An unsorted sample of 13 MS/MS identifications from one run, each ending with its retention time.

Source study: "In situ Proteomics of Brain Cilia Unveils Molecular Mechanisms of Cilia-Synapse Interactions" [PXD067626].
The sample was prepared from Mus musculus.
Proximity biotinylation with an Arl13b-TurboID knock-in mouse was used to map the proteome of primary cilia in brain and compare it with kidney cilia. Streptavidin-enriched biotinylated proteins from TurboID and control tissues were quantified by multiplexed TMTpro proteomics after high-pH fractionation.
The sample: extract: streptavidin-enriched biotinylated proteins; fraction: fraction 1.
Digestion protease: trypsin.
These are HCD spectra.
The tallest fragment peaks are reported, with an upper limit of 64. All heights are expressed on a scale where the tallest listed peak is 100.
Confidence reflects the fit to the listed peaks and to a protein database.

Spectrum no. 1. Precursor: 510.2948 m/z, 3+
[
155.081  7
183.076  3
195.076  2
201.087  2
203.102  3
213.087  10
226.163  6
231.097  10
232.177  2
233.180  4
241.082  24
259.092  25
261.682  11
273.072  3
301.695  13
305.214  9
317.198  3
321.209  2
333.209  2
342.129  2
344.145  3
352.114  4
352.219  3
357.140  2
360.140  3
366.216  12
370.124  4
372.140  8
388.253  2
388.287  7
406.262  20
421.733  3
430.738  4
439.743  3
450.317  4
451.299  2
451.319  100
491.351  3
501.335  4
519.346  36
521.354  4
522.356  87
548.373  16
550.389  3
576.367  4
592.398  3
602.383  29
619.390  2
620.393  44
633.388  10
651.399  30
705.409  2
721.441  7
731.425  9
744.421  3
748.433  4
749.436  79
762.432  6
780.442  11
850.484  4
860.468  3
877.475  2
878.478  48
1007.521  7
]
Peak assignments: y1 +K(tmtpro) (451.319); y1^2 (226.163); y2 +A (522.356); y2^2 (261.682); y3 +E (651.399); y4 +E (780.442); b1 +(tmtpro)-T (406.262); b2 +L (519.346); b3 +T (620.393); b4 +E (749.436); b5 +E (878.478); b6 +E (1007.521); y3-H2O (633.388); y3-H2O^2 (317.198); y4-H2O (762.432); b2-H2O (501.335); b3-H2O (602.383); b4-H2O (731.425); b5-H2O (860.468); a2 (491.351); a3 (592.398); a4 (721.441); a5 (850.484); EA-H2O internal (183.076); EA internal (201.087); TE-CO internal (203.102); TE-H2O internal (213.087); TE internal (231.097); EE-H2O internal (241.082); EE internal (259.092); TEE-H2O internal (342.129); TEE internal (360.140); cleaved tag (305.214)
Matches:
1. (tmtpro)-TLTEEEAK(tmtpro), 0.99
Retention time: 36.4 min

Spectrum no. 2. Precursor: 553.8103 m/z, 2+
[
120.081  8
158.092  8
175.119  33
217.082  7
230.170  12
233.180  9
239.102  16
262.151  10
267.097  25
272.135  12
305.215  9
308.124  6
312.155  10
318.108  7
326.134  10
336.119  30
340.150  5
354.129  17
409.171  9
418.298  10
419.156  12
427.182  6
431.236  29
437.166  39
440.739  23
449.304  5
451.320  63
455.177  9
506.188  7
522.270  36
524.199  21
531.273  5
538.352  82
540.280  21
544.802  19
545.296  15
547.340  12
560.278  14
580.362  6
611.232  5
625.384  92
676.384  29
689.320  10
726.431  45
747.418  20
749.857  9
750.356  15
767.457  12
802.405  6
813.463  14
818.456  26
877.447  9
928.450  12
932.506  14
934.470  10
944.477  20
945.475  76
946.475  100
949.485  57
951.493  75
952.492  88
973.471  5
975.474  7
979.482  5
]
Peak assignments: y1 +R (175.119); y4 +AAN (431.236); y5 +E (560.278); y6 +E (689.320); b1 +(tmtpro)-L (418.298); b2 +E (547.340); b3 +E (676.384); b4 +A (747.418); b5 +A (818.456); b6 +N (932.506); y1-NH3 (158.092); y2-NH3 (272.135); p-H2O^2 (544.802); p-NH3^2 (545.296); cleaved tag (305.215)
Matches:
1. (tmtpro)-LEEAANR, 0.98
Retention time: 18.3 min

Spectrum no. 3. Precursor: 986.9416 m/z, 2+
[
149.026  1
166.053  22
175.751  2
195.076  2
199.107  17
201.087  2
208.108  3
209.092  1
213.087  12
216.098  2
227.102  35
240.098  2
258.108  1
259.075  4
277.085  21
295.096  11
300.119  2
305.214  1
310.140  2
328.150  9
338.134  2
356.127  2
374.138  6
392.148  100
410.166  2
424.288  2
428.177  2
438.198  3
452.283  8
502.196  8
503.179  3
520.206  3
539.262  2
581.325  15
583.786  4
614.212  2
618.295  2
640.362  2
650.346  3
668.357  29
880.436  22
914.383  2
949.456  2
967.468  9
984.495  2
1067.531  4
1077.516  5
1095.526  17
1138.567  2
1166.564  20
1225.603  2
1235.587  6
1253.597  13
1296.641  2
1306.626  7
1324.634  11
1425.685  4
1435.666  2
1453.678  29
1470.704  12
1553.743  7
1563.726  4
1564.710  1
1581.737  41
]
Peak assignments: y1 +M(ox) (166.053); y2 +E (295.096); y3 +P (392.148); y4 +Q (520.206); b1 +(tmtpro)-F (452.283); b2 +E (581.325); b3 +S (668.357); b5 +PD (880.436); b6 +S (967.468); b7 +Q (1095.526); b8 +A (1166.564); b9 +S (1253.597); b10 +A (1324.634); b11 +E (1453.678); b12 +Q (1581.737); y2-H2O (277.085); y3-CH4SO (328.150); y3-H2O (374.138); y4-H2O (502.196); y4-NH3 (503.179); b3-H2O (650.346); b6-H2O (949.456); b7-H2O (1077.516); b9-H2O (1235.587); b10-H2O (1306.626); b11-H2O (1435.666); b12-H2O (1563.726); b12-NH3 (1564.710); a1 (424.288); a3 (640.362); a7 (1067.531); a8 (1138.567); a9 (1225.603); a10 (1296.641); a11 (1425.685); a12 (1553.743); PE-CO internal (199.107); AE internal (201.087); PE-H2O internal (209.092); PD internal (213.087); SQ internal (216.098); PE internal (227.102); EQ-H2O internal (240.098); EQ internal (258.108); SPD internal (300.119); PDSQ internal (428.177); cleaved tag (305.214)
Matches:
1. (tmtpro)-FESPDSQASAEQPEM(ox), 0.99
Retention time: 38.3 min

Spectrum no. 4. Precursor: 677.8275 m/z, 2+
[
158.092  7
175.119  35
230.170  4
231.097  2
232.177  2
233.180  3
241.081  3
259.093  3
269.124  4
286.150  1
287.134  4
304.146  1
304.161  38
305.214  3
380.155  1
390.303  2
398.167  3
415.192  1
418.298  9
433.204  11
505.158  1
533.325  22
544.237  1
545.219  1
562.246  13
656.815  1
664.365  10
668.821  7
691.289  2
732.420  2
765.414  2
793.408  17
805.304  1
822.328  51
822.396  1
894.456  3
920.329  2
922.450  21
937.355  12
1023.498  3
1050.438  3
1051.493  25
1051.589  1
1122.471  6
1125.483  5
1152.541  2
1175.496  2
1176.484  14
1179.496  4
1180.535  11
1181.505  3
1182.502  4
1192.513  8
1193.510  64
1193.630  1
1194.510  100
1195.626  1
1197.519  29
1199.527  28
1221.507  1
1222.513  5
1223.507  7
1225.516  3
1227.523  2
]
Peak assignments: y1 +R (175.119); y2 +E (304.161); y3 +E (433.204); y4 +E (562.246); y5 +E (691.289); y6 +M (822.328); y7 +D (937.355); b1 +(tmtpro)-L (418.298); b2 +D (533.325); b3 +M (664.365); b4 +E (793.408); b5 +E (922.450); b6 +E (1051.493); b7 +E (1180.535); y1-NH3 (158.092); y2-H2O (286.150); y2-NH3 (287.134); y3-H2O (415.192); y4-H2O (544.237); y4-NH3 (545.219); y6-NH3 (805.304); y7-NH3 (920.329); a1 (390.303); a4 (765.414); a5 (894.456); a6 (1023.498); a7 (1152.541); p-H2O^2 (668.821); EE-CO internal (231.097); EE-H2O internal (241.081); EE internal (259.093); DMEE internal (505.158); cleaved tag (305.214)
Matches:
1. (tmtpro)-LDMEEEER, 0.99
Retention time: 34.2 min

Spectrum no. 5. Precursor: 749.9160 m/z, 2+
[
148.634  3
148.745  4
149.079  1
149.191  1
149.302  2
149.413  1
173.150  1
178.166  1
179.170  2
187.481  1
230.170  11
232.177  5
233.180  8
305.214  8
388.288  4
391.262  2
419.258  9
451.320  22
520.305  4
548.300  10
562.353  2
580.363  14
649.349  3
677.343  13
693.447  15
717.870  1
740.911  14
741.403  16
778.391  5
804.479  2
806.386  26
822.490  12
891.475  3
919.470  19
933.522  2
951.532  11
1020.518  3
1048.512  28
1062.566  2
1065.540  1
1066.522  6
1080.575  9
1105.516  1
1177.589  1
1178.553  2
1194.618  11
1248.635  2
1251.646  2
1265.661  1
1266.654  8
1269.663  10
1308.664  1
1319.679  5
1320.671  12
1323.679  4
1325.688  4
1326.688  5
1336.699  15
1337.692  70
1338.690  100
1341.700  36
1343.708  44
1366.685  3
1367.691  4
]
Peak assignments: y1 +K(tmtpro) (451.320); y2 +E (580.363); y3 +L (693.447); y4 +E (822.490); y5 +E (951.532); y6 +E (1080.575); b1 +(tmtpro)-N (419.258); b2 +E (548.300); b3 +E (677.343); b4 +E (806.386); b5 +L (919.470); b6 +E (1048.512); y2-H2O (562.353); y4-H2O (804.479); y5-H2O (933.522); y6-H2O (1062.566); a1 (391.262); a2 (520.305); a3 (649.349); a4 (778.391); a5 (891.475); a6 (1020.518); p-H2O^2 (740.911); p-NH3^2 (741.403); cleaved tag (305.214)
Matches:
1. (tmtpro)-NEEELEK(tmtpro), 0.99
Retention time: 33.2 min

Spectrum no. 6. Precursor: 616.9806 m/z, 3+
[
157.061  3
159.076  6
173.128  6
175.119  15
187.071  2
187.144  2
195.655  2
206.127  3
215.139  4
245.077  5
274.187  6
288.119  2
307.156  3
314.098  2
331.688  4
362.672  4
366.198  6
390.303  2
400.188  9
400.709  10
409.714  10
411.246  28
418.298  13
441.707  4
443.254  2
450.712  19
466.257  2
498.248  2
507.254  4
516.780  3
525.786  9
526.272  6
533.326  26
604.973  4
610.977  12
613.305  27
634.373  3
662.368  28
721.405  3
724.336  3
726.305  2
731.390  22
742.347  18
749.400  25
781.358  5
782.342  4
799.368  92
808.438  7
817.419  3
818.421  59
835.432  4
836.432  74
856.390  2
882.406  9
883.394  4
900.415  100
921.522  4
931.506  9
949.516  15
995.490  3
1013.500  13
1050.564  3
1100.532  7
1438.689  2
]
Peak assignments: y1 +R (175.119); y2 +V (274.187); y3 +H (411.246); y3^2 (206.127); y4 +D (526.272); y5 +S (613.305); y5^2 (307.156); y6 +E (742.347); y7 +G (799.368); y7^2 (400.188); y8 +T (900.415); y8^2 (450.712); y9 +L (1013.500); y9^2 (507.254); y10 +S (1100.532); b1 +(tmtpro)-I (418.298); b2 +D (533.326); b3 +E (662.368); b4 +S (749.400); b5 +S (836.432); b6 +L (949.516); b7 +T (1050.564); b11 (1438.689); y6-H2O (724.336); y6-H2O^2 (362.672); y7-H2O (781.358); y7-NH3 (782.342); y8-H2O (882.406); y8-NH3 (883.394); y8-H2O^2 (441.707); y9-H2O (995.490); y9-H2O^2 (498.248); b4-H2O (731.390); b5-H2O (818.421); b6-H2O (931.506); a1 (390.303); a3 (634.373); a4 (721.405); a5 (808.438); a6 (921.522); p-H2O^3 (610.977); TG internal (159.076); GE internal (187.071); LT-CO internal (187.144); LT internal (215.139); DE internal (245.077); TGE internal (288.119)
Matches:
1. (tmtpro)-IDESSLTGESDHVR, 0.99
Retention time: 42.0 min

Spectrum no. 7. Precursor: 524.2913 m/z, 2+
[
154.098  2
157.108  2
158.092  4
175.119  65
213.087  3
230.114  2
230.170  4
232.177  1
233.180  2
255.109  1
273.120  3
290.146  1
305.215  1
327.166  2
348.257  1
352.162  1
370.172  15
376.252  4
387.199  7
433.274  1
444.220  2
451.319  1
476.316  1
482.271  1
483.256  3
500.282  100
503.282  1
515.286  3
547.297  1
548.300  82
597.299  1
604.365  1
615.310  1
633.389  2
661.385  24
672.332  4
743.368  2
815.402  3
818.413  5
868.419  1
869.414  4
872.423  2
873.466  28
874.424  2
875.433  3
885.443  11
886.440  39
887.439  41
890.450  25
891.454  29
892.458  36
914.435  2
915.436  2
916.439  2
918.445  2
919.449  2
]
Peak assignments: y1 +R (175.119); y2 +D (290.146); y3 +P (387.199); y4 +L (500.282); y5 +D (615.310); y6 +G (672.332); b1 +(tmtpro)-A (376.252); b2 +G (433.274); b3 +D (548.300); b4 +L (661.385); b6 +PD (873.466); y1-H2O (157.108); y1-NH3 (158.092); y2-NH3 (273.120); y3-NH3 (370.172); y4-H2O (482.271); y4-NH3 (483.256); y5-H2O (597.299); a1 (348.257); a4 (633.389); p-H2O^2 (515.286); PD internal (213.087); cleaved tag (305.215)
Matches:
1. (tmtpro)-AGDLPDR, 0.99
Retention time: 18.5 min

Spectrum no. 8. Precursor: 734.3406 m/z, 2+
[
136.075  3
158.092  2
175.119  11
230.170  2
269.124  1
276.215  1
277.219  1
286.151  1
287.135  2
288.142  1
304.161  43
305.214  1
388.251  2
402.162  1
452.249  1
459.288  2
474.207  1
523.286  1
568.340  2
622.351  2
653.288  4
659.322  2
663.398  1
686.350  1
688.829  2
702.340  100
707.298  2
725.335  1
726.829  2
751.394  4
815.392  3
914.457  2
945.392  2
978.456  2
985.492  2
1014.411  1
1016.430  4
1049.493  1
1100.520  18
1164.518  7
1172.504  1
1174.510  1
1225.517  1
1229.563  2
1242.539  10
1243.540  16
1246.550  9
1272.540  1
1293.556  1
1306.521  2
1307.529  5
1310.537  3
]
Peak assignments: y1 +R (175.119); y2 +E (304.161); y5 +YAD (653.288); y7 +YE (945.392); y8 +A (1016.430); b1 +(tmtpro)-M(ox) (452.249); b2 +A (523.286); b3 +Y (686.350); b4 +E (815.392); b5 +Y (978.456); b6 +A (1049.493); b7 +D (1164.518); b8 +E (1293.556); y1-NH3 (158.092); y2-H2O (286.151); y2-NH3 (287.135); y3-NH3 (402.162); b2-CH4SO (459.288); b3-CH4SO (622.351); b4-CH4SO (751.394); b5-CH4SO (914.457); b6-CH4SO (985.492); b7-CH4SO (1100.520); b8-CH4SO (1229.563); p-CH4SO^2 (702.340); p-H2O^2 (725.335); immonium Y (136.075); cleaved tag (305.214)
Matches:
1. (tmtpro)-M(ox)AYEYADER, 0.99
Retention time: 22.8 min

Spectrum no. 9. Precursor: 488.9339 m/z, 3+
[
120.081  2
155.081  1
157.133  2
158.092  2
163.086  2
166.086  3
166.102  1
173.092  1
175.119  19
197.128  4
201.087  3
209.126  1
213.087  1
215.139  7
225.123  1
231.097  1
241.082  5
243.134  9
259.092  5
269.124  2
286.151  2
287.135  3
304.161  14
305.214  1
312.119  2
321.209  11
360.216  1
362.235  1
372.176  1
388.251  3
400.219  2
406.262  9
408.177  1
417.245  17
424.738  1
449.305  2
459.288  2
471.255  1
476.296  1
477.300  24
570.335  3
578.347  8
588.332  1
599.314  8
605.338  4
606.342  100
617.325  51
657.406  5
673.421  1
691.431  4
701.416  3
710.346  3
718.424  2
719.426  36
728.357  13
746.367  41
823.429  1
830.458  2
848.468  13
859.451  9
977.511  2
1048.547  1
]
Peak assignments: y1 +R (175.119); y2 +E (304.161); y3 +L (417.245); y3^2 (209.126); y5 +EA (617.325); y6 +E (746.367); y7 +L (859.451); b1 +(tmtpro)-T (406.262); b2 +A (477.300); b3 +E (606.342); b4 +L (719.426); b5 +E (848.468); b6 +E (977.511); b7 +A (1048.547); y1-NH3 (158.092); y2-H2O (286.151); y2-NH3 (287.135); y3-NH3 (400.219); y4-NH3 (471.255); y5-H2O (599.314); y6-H2O (728.357); b2-H2O (459.288); b3-H2O (588.332); b4-H2O (701.416); b5-H2O (830.458); a2 (449.305); a3 (578.347); a4 (691.431); AE-CO internal (173.092); AE internal (201.087); EL-CO internal (215.139); EL-H2O internal (225.123); EE-CO internal (231.097); EE-H2O internal (241.082); EL internal (243.134); EE internal (259.092); ELE internal (372.176); cleaved tag (305.214)
Matches:
1. (tmtpro)-TAELEEALER, 0.99
Retention time: 62.6 min

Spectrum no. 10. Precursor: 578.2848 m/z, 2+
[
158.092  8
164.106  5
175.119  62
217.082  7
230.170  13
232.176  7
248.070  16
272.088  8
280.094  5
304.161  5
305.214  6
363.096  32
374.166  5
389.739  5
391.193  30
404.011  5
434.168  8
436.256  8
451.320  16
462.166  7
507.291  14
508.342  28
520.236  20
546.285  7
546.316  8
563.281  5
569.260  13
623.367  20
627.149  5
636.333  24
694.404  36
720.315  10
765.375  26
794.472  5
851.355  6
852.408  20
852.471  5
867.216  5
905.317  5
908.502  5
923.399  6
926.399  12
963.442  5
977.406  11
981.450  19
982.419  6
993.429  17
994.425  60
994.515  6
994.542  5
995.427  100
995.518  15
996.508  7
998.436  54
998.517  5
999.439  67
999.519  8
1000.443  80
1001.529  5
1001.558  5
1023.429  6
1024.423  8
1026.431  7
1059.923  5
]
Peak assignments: y1 +R (175.119); y2 +E (304.161); y3 +S (391.193); y4 +E (520.236); y6 +AE (720.315); b1 +(tmtpro)-M (436.256); b2 +A (507.291); b3 +E (636.333); b4 +E (765.375); b5 +S (852.408); b6 +E (981.450); y1-NH3 (158.092); y3-NH3 (374.166); b6-H2O (963.442); cleaved tag (305.214)
Matches:
1. (tmtpro)-MAEESER, 0.99
Retention time: 9.9 min

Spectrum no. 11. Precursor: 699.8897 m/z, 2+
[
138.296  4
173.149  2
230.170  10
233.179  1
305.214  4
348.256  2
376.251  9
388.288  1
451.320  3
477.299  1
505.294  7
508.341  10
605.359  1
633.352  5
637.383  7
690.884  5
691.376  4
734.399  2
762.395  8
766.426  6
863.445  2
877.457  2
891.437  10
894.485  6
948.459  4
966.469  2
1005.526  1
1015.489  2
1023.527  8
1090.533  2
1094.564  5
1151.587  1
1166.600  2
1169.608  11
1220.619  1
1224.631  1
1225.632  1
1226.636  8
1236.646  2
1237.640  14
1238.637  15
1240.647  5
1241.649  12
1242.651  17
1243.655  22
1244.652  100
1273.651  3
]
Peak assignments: y1 +K(tmtpro) (451.320); y2 +G (508.341); y3 +E (637.383); y4 +E (766.426); y5 +Q (894.485); y6 +E (1023.527); b1 +(tmtpro)-A (376.251); b2 +E (505.294); b3 +Q (633.352); b4 +E (762.395); b5 +E (891.437); b6 +G (948.459); y5-NH3 (877.457); y6-H2O (1005.526); a1 (348.256); a2 (477.299); a3 (605.359); a4 (734.399); a5 (863.445); p-H2O^2 (690.884); p-NH3^2 (691.376); cleaved tag (305.214)
Matches:
1. (tmtpro)-AEQEEGK(tmtpro), 0.99
Retention time: 14.3 min

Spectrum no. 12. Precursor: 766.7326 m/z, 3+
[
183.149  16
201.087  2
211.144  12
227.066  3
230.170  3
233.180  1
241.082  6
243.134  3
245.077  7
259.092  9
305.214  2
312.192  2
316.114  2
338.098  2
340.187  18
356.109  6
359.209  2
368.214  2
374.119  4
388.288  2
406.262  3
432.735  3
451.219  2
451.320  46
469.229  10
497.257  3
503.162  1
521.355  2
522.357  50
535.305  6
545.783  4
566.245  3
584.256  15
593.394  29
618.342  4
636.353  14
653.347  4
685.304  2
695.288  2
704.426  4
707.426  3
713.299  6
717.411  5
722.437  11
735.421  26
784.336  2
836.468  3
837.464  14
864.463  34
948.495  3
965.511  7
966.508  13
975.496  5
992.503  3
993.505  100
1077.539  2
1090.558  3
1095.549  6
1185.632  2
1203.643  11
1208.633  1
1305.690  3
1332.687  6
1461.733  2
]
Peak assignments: y1 +K(tmtpro) (451.320); y2 +A (522.357); y3 +A (593.394); y4 +E (722.437); y5 +D (837.464); y6 +E (966.508); y7 +E (1095.549); y8 +L (1208.633); y9 +P (1305.690); y9^2 (653.347); b1 +(tmtpro)-T (406.262); b2 +E (535.305); b3 +T (636.353); b4 +V (735.421); b5 +E (864.463); b6 +E (993.505); b7 +P (1090.558); b8 +L (1203.643); b9 +E (1332.687); b10 +E (1461.733); y4-H2O (704.426); y6-H2O (948.495); y7-H2O (1077.539); b3-H2O (618.342); b4-H2O (717.411); b6-H2O (975.496); b8-H2O (1185.632); a4 (707.426); a5 (836.468); a6 (965.511); PL-CO internal (183.149); EA internal (201.087); PL internal (211.144); ED-H2O internal (227.066); EE-H2O internal (241.082); LE internal (243.134); ED internal (245.077); EE internal (259.092); DEA internal (316.114); EPL internal (340.187); EED-H2O internal (356.109); EED internal (374.119); EEPL internal (469.229); EEDE internal (503.162); PLEED internal (584.256); PLEEDE internal (713.299); cleaved tag (305.214)
Matches:
1. (tmtpro)-TETVEEPLEEDEAAK(tmtpro), 0.99
Retention time: 54.4 min

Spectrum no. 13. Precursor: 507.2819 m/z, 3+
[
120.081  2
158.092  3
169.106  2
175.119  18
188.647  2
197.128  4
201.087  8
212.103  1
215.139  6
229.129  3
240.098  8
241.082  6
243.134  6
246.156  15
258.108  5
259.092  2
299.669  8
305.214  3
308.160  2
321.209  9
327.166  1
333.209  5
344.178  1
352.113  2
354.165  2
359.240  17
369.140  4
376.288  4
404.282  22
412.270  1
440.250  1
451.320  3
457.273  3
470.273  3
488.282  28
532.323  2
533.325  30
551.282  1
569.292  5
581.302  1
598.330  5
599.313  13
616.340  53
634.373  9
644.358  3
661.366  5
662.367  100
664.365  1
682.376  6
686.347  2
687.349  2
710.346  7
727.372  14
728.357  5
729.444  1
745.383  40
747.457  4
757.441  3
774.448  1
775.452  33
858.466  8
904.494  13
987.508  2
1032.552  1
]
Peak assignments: y1 +R (175.119); y2 +A (246.156); y3 +L (359.240); y4 +E (488.282); y5 +Q (616.340); y6 +E (745.383); y7 +L (858.466); y8 +E (987.508); b1 +(tmtpro)-V (404.282); b2 +E (533.325); b3 +E (662.367); b4 +L (775.452); b5 +E (904.494); b6 +Q (1032.552); y1-NH3 (158.092); y2-NH3 (229.129); y4-H2O (470.273); y5-H2O (598.330); y5-NH3 (599.313); y5-H2O^2 (299.669); y6-H2O (727.372); y6-NH3 (728.357); b3-H2O (644.358); b4-H2O (757.441); a1 (376.288); a3 (634.373); a4 (747.457); EL-CO internal (215.139); EQ-H2O internal (240.098); EE-H2O internal (241.082); EL internal (243.134); EQ internal (258.108); EE internal (259.092); cleaved tag (305.214)
Matches:
1. (tmtpro)-VEELEQELAR, 0.99
Retention time: 71.6 min